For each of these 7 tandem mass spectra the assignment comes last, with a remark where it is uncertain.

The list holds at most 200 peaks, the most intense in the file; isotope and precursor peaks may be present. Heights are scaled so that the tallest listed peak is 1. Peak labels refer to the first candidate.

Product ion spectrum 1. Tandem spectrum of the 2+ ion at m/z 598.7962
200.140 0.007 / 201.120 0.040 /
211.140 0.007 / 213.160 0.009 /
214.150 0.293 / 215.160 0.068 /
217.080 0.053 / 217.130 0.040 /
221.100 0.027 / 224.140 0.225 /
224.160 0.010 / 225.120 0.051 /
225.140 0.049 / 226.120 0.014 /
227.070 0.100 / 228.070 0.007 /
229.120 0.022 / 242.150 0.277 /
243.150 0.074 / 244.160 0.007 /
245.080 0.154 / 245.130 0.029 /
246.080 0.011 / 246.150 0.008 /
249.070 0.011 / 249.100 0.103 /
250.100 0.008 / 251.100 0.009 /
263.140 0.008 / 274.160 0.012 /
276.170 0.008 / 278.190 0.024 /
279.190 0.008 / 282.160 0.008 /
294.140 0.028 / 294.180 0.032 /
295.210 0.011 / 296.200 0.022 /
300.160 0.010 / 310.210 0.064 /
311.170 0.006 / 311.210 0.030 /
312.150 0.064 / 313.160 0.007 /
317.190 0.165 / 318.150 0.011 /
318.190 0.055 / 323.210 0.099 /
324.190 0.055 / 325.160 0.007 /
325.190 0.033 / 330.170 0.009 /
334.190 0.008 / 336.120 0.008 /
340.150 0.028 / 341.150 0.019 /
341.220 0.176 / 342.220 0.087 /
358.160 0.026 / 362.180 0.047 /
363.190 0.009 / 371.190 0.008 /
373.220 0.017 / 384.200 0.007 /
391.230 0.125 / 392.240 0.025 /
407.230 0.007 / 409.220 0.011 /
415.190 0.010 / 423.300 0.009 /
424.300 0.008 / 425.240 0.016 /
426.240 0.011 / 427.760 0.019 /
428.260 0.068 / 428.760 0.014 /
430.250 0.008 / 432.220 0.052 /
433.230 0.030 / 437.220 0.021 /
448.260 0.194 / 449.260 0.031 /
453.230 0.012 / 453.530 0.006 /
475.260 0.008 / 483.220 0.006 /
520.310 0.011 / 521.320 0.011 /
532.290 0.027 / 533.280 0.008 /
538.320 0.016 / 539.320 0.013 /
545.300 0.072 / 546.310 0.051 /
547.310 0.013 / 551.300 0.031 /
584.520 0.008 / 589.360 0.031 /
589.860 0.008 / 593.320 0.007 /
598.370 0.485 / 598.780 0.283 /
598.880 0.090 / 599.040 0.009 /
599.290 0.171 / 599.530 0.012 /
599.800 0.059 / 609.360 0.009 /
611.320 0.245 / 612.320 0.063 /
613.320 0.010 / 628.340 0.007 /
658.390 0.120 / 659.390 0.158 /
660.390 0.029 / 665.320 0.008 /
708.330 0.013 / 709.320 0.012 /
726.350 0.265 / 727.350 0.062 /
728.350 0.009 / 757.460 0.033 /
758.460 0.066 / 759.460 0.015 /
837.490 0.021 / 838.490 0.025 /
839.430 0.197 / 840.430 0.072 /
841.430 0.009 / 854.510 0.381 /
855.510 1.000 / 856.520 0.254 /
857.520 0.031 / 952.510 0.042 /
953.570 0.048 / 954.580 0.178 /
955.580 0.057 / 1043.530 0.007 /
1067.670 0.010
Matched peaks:
294.180,y2 +FK
391.230,y3 +P
448.260,y4 +G
611.320,y5 +Y
726.350,y6 +D
839.430,y7 +L
952.510,y8 +I
245.080,b2 +ED
358.160,b3 +I
276.170,y2-H2O
708.330,y6-H2O
709.320,y6-NH3
227.070,b2-H2O
340.150,b3-H2O
453.230,b4-H2O
217.080,a2
330.170,a3
336.120,internal DYG
449.260,y4 13C
612.320,y5 13C
613.320,y5 13C2
727.350,y6 13C
728.350,y6 13C2
840.430,y7 13C
841.430,y7 13C2
Candidate peptides:
* EDILDYGPFK	very strong

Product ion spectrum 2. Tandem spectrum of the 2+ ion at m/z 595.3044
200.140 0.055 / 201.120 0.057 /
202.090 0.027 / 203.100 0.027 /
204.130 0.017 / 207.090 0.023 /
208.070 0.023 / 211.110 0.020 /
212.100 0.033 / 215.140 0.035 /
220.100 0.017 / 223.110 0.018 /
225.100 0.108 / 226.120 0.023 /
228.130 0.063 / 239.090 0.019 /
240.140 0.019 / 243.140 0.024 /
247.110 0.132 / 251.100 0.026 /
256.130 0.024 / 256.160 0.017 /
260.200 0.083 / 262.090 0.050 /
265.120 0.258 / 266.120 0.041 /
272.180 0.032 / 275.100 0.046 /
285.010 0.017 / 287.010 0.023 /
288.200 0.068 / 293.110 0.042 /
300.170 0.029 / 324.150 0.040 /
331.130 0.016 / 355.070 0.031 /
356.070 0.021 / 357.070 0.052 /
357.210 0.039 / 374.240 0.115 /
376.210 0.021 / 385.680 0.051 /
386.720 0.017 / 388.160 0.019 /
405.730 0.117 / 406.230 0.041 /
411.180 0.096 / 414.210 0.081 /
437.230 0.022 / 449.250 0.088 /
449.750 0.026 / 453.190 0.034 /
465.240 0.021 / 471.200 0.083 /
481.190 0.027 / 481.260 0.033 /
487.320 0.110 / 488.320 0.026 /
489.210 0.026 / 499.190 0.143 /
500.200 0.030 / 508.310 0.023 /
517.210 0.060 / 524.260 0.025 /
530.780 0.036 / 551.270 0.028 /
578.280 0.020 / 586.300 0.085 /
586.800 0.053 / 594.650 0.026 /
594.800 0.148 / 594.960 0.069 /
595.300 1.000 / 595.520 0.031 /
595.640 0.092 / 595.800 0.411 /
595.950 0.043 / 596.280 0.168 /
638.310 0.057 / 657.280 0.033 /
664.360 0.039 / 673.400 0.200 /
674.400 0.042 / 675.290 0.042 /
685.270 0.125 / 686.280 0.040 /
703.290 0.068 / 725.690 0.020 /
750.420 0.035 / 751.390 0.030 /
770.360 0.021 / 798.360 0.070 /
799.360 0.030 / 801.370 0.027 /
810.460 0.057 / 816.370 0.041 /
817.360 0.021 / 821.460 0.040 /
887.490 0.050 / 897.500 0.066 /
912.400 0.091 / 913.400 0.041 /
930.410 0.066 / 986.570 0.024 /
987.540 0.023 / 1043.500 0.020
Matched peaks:
260.200,y2 +IK
374.240,y3 +N
487.320,y4 +I
673.400,y5 +W
810.460,y6 +H
405.730,y6^2
897.500,y7 +S
449.250,y7^2
530.780,y8^2 +Y
293.110,b2 +EY
517.210,b4 +SH
703.290,b5 +W
816.370,b6 +I
930.410,b7 +N
1043.500,b8 +I
357.210,y3-NH3
275.100,b2-H2O
499.190,b4-H2O
685.270,b5-H2O
798.360,b6-H2O
912.400,b7-H2O
265.120,a2
489.210,a4
675.290,a5
586.300,precursor-H2O^2
595.300,precursor^2
225.100,internal SH
251.100,internal YS
300.170,internal WI
388.160,internal YSH
411.180,internal SHW
414.210,internal WIN
437.230,internal HWI
524.260,internal SHWI
551.270,internal HWIN
406.230,y6^2 13C
449.750,y7^2 13C
488.320,y4 13C
586.800,precursor-H2O^2 13C
595.800,precursor^2 13C
674.400,y5 13C
799.360,b6-H2O 13C
913.400,b7-H2O 13C
Candidate peptides:
* EYSHWINIK	very strong

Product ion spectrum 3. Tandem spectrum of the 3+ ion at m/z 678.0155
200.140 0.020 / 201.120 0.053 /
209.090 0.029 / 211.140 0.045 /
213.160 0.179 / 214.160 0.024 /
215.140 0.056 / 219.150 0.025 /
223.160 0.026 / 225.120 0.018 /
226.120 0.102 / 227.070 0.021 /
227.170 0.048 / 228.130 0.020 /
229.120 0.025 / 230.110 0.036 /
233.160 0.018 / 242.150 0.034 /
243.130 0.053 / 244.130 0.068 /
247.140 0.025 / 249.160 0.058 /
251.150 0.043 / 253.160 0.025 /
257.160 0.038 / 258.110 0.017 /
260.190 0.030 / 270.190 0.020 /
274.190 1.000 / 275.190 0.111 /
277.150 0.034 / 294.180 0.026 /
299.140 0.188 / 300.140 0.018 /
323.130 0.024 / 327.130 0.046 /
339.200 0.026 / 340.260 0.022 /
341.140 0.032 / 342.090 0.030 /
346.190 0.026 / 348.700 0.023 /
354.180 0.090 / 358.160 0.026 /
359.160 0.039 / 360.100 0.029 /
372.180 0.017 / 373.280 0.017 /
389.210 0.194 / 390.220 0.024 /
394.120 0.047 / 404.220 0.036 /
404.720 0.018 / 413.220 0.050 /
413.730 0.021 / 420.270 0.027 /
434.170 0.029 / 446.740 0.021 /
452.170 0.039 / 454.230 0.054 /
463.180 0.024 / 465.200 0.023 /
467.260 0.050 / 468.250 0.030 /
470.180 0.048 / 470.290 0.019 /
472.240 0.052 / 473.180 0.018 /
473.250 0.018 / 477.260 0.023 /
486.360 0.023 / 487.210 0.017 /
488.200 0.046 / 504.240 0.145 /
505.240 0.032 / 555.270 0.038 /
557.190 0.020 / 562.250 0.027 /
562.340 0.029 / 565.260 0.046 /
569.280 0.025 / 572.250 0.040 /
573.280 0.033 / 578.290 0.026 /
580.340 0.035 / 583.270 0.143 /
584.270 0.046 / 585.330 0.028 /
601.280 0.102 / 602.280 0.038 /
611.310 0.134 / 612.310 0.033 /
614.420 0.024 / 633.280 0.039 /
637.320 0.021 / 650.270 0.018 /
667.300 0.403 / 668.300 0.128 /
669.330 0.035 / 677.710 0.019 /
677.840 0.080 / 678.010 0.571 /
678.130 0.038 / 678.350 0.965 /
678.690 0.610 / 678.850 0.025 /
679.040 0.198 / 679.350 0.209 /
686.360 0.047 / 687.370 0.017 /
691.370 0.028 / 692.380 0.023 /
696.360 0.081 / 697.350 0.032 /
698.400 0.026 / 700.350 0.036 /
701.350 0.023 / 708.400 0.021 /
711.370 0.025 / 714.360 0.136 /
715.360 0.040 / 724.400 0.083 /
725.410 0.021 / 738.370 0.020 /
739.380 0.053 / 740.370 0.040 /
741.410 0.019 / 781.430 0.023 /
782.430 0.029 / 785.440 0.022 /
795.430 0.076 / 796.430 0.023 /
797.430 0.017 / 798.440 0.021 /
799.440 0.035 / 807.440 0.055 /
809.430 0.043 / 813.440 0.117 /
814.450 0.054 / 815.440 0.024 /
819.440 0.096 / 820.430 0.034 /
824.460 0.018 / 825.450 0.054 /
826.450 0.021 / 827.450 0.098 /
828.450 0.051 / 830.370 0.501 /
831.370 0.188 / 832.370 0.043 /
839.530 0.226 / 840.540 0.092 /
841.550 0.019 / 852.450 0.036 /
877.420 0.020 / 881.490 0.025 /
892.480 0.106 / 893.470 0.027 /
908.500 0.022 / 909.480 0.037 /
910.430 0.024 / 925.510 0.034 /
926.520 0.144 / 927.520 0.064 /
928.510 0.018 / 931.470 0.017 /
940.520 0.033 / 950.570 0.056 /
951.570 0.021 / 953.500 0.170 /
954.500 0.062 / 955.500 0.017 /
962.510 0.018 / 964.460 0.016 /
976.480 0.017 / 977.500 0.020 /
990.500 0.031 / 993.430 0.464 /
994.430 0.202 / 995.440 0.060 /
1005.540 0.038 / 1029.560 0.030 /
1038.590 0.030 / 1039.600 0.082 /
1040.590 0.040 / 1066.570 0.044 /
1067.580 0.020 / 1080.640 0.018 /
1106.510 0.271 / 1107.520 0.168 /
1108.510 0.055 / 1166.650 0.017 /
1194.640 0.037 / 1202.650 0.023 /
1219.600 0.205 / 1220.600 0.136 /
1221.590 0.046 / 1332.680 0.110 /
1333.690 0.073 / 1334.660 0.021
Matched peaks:
274.190,y2 +VR
389.210,y3 +D
504.240,y4 +D
667.300,y5 +Y
830.370,y6 +Y
993.430,y7 +Y
1106.510,y8 +L
1219.600,y9 +L
1332.680,y10 +L
910.430,y14^2
213.160,b2 +VL
572.250,b5 +EDD
700.350,b6 +K
813.440,b7 +L
926.520,b8 +L
1039.600,b9 +L
1202.650,b10 +Y
257.160,y2-NH3
372.180,y3-NH3
487.210,y4-NH3
650.270,y5-NH3
795.430,b7-H2O
908.500,b8-H2O
909.480,b8-NH3
785.440,a7
678.010,precursor^3
244.130,internal DK
340.260,internal LLL
342.090,internal EDD-H2O
358.160,internal LED
360.100,internal EDD
472.240,internal DDKL
488.200,internal EDDK
557.190,internal YYDD
505.240,y4 13C
668.300,y5 13C
678.350,precursor^3 13C
678.690,precursor^3 13C2
701.350,b6 13C
796.430,b7-H2O 13C
797.430,b7-H2O 13C2
814.450,b7 13C
831.370,y6 13C
832.370,y6 13C2
927.520,b8 13C
994.430,y7 13C
995.440,y7 13C2
1107.520,y8 13C
1220.600,y9 13C
1333.690,y10 13C
Candidate peptides:
* VLEDDKLLLYYYDDVR	very strong

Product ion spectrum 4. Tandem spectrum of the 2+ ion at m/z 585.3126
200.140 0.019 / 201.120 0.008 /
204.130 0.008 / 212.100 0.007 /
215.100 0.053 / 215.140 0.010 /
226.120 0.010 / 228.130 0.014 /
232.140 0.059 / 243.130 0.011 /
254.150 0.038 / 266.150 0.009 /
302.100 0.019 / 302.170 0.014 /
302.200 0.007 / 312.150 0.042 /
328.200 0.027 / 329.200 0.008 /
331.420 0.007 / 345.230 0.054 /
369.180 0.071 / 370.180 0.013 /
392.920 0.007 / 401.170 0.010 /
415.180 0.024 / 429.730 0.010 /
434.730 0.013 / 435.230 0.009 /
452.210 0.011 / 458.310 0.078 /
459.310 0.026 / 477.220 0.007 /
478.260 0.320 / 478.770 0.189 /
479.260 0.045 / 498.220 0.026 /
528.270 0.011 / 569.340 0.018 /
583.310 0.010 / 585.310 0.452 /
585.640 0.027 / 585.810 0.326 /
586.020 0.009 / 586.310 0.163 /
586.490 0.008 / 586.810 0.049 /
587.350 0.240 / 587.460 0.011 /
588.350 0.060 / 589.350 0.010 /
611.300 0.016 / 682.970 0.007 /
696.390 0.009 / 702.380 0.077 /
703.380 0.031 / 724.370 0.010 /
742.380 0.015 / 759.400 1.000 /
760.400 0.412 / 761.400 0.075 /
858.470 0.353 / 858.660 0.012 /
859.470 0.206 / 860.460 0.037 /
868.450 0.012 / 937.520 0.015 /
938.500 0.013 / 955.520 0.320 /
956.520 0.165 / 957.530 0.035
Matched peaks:
232.140,y2 +GR
345.230,y3 +L
458.310,y4 +L
587.350,y5 +E
702.380,y6 +D
759.400,y7 +G
858.470,y8 +V
429.730,y8^2
955.520,y9 +P
478.260,y9^2
215.100,b2 +DV
312.150,b3 +P
938.500,b9
328.200,y3-NH3
569.340,y5-H2O
742.380,y7-NH3
937.520,y9-H2O
585.310,precursor^2
254.150,internal PVG
302.100,internal GDE
369.180,internal PVGD
401.170,internal VGDE
415.180,internal GDEL
498.220,internal PVGDE
611.300,internal PVGDEL
329.200,y3-NH3 13C
370.180,internal PVGD 13C
459.310,y4 13C
585.810,precursor^2 13C
586.310,precursor^2 13C2
586.810,precursor^2 13C3
588.350,y5 13C
589.350,y5 13C2
703.380,y6 13C
760.400,y7 13C
761.400,y7 13C2
859.470,y8 13C
956.520,y9 13C
957.530,y9 13C2
Candidate peptides:
* DVPVGDELLGR	very strong

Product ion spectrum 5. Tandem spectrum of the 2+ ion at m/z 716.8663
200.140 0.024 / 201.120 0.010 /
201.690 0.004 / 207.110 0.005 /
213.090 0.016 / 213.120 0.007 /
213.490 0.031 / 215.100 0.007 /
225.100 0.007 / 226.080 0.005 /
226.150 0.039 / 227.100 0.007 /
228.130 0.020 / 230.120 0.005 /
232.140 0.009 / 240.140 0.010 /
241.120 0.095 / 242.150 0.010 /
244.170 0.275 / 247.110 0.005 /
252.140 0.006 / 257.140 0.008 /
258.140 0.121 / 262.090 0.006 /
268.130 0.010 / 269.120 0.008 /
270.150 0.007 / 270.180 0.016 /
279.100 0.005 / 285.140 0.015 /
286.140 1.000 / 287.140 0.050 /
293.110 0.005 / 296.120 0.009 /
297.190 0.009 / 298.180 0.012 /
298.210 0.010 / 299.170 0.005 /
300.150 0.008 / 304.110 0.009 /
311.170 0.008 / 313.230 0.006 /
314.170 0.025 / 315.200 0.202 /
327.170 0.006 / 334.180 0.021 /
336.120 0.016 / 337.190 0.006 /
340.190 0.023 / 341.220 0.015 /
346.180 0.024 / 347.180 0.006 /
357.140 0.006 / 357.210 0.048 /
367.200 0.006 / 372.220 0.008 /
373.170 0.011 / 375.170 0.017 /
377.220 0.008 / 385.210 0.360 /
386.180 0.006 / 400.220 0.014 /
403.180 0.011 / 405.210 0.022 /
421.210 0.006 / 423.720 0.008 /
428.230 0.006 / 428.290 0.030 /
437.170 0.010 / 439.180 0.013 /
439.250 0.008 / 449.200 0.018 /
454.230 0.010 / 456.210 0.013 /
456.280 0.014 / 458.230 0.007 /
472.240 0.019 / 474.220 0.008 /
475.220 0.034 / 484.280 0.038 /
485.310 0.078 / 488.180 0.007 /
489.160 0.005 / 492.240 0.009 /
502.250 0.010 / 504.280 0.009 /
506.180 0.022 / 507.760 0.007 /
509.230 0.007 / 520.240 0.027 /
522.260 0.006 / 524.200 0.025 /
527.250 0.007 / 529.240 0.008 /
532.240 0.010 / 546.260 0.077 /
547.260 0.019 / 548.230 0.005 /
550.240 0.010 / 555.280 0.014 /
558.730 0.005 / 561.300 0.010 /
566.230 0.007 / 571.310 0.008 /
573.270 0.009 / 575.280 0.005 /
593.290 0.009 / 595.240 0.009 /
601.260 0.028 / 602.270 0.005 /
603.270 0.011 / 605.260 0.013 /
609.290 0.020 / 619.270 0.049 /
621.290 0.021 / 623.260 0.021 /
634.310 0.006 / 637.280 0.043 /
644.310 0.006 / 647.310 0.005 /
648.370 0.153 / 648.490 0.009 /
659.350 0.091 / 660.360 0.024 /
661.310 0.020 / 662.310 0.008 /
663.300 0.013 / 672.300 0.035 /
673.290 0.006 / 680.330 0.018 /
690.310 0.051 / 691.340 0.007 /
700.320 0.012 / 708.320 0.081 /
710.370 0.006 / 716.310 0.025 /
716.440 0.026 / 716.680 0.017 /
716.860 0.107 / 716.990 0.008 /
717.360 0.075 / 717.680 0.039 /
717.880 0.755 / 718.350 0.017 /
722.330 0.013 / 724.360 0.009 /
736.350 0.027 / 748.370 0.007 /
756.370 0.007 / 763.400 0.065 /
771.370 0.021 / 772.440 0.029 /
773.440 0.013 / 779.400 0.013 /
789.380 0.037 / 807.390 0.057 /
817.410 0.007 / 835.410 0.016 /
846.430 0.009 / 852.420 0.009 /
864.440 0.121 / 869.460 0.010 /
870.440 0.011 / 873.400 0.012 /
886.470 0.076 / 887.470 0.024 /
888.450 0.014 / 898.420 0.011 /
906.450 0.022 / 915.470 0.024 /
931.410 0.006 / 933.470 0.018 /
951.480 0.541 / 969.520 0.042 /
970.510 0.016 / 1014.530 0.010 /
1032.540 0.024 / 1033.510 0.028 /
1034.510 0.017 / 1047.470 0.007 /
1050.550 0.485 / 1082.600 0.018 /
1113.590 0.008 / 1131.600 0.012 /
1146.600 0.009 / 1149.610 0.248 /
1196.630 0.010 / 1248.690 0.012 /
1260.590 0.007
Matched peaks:
232.140,y2 +GR
346.180,y3 +N
475.220,y4 +E
546.260,y5 +A
659.350,y6 +L
772.440,y7 +L
886.470,y8 +N
1033.510,y9 +M(ox)
1146.600,y10 +L
400.220,b4
661.310,b6 +M(ox)N
1082.600,y10-CH4SO
269.120,b3-H2O
529.240,b5-H2O
756.370,b7-H2O
869.460,b8-H2O
870.440,b8-NH3
716.860,precursor^2
347.180,y3 13C
547.260,y5 13C
662.310,b6 13C
717.360,precursor^2 13C
773.440,y7 13C
887.470,y8 13C
1034.510,y9 13C
Candidate peptides:
* TANLM(ox)NLLAENGR	moderate

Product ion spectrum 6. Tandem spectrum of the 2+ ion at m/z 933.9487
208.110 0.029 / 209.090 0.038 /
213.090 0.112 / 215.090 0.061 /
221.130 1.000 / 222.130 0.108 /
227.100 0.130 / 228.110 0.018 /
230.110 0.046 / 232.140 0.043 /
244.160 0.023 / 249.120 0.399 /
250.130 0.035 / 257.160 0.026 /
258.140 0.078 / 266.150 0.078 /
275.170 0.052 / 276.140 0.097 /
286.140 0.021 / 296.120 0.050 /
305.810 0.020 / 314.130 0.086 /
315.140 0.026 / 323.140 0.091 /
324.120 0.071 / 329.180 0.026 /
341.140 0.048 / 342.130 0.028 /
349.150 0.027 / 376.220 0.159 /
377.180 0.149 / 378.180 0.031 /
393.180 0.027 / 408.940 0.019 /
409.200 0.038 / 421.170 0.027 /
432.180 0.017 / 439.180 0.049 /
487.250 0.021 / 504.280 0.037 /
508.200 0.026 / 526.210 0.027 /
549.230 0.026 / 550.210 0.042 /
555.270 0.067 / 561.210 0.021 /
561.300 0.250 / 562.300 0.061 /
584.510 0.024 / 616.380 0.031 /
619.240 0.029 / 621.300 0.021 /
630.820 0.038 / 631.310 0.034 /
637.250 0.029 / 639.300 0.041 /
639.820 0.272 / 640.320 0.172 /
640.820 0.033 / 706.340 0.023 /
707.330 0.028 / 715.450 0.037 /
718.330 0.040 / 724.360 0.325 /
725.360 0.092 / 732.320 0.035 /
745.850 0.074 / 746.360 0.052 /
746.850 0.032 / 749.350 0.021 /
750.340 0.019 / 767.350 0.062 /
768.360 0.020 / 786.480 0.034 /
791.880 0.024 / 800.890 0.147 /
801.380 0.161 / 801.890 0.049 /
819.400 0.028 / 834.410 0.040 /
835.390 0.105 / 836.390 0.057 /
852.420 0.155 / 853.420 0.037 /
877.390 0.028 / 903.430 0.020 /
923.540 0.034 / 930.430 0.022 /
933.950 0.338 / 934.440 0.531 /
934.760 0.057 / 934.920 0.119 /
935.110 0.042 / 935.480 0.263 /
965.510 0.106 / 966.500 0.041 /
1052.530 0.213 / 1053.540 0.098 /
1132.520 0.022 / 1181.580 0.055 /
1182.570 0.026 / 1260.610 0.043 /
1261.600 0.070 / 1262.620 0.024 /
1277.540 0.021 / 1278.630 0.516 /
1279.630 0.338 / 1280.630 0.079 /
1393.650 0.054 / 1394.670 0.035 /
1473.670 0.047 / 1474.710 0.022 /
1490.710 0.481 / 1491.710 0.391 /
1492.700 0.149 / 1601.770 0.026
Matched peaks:
275.170,y2 +QK
376.220,y3 +T
504.280,y4 +Q
561.300,y5 +G
724.360,y6 +Y
852.420,y7 +Q
965.510,y8 +L
1052.530,y9 +S
1181.580,y10 +E
1278.630,y11 +P
639.820,y11^2
1393.650,y12 +D
1490.710,y13 +P
745.850,y13^2
249.120,b2 +TF
377.180,b3 +Q
257.160,y2-H2O
258.140,y2-NH3
487.250,y4-NH3
706.340,y6-H2O
707.330,y6-NH3
834.410,y7-H2O
835.390,y7-NH3
1260.610,y11-H2O
1261.600,y11-NH3
630.820,y11-H2O^2
631.310,y11-NH3^2
1601.770,y14-NH3
800.890,y14-H2O^2
801.380,y14-NH3^2
1473.670,b13-H2O
221.130,a2
933.950,precursor^2
209.090,internal PE-H2O
227.100,internal PE
324.120,internal DPE-H2O
329.180,internal SLQ
342.130,internal DPE
349.150,internal QYG
439.180,internal PDPE
526.210,internal PDPES
639.300,internal PDPESL
378.180,b3 13C
562.300,y5 13C
640.320,y11^2 13C
640.820,y11^2 13C2
725.360,y6 13C
836.390,y7-NH3 13C
853.420,y7 13C
1053.540,y9 13C
1279.630,y11 13C
1280.630,y11 13C2
1491.710,y13 13C
Candidate peptides:
* TFQPDPESLQYGQTQK	very strong

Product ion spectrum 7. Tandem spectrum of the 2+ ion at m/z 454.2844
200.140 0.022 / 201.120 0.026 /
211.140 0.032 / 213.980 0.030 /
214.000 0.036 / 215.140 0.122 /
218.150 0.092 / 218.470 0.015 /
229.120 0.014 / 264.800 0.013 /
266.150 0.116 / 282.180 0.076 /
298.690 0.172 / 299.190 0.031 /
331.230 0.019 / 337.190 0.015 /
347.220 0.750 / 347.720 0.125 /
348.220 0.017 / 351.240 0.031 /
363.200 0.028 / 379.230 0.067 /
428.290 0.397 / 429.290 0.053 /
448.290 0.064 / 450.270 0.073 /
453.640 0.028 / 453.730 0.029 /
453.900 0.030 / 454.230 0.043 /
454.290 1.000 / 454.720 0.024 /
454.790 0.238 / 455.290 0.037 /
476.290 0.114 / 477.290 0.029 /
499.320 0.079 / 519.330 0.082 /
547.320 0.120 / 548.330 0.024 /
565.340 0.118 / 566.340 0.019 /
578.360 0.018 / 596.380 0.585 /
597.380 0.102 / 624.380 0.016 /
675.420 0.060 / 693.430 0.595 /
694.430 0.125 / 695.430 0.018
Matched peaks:
218.150,y2 +AK
331.230,y3 +L
428.290,y4 +P
499.320,y5 +A
596.380,y6 +P
298.690,y6^2
693.430,y7 +P
347.220,y7^2
215.140,b2 +TI
200.140,y2-H2O
201.120,y2-NH3
266.150,internal PPA
282.180,internal APL
363.200,internal PPAP
450.270,internal PAPLA
476.290,internal PPAPL
299.190,y6^2 13C
347.720,y7^2 13C
348.220,y7^2 13C2
429.290,y4 13C
477.290,internal PPAPL 13C
597.380,y6 13C
694.430,y7 13C
695.430,y7 13C2
Candidate peptides:
* TIPPAPLAK	very strong

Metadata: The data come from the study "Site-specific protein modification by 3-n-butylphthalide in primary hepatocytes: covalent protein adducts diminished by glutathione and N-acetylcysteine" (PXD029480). This sample is of Rattus norvegicus origin. Peptides were produced with trypsin as the protease. Acquisition was done on Q Exactive HF-X.